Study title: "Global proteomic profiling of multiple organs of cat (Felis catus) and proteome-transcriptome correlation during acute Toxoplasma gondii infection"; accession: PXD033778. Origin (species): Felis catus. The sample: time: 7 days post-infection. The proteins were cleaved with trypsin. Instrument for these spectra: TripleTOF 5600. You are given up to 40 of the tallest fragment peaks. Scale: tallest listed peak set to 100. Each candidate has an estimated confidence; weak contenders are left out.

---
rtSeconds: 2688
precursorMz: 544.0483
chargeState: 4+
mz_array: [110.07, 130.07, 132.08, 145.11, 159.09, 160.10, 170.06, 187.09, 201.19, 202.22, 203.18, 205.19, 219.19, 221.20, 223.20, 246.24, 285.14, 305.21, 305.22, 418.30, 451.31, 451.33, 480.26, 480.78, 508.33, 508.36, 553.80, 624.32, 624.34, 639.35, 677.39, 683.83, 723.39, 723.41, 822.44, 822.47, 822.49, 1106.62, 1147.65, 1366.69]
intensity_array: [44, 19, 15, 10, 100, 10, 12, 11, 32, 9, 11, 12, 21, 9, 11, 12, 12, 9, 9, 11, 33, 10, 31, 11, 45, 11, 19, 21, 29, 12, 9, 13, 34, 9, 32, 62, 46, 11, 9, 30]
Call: (+304.21)-FGDVVHFMELWGK(+304.21) (99%)
Mods: an iTRAQ 8-plex tag on the N-terminus and an iTRAQ 8-plex tag on K13; Molecular formula: C89[13C]14H153N23[15N]2O24S; Calculated mass: 2172.1651 Da; Precursor mass error: -0.5 ppm; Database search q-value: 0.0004; Neutral mass: 2172.164 Da; Order not fixed by the main ion series: F1-D3, M8-E9, L10-W11
Explained peaks: 110.07: immonium H; 159.09: immonium W; 285.14: int HF; 305.21: tag ion; 451.31: y1+; 480.26: b6++; 508.33: y2+; 553.80: b7++; 624.34: b3+; 677.39: y3-NH3+; 683.83: b9++; 723.39: b4+; 822.47: b5+; 1366.69: b9+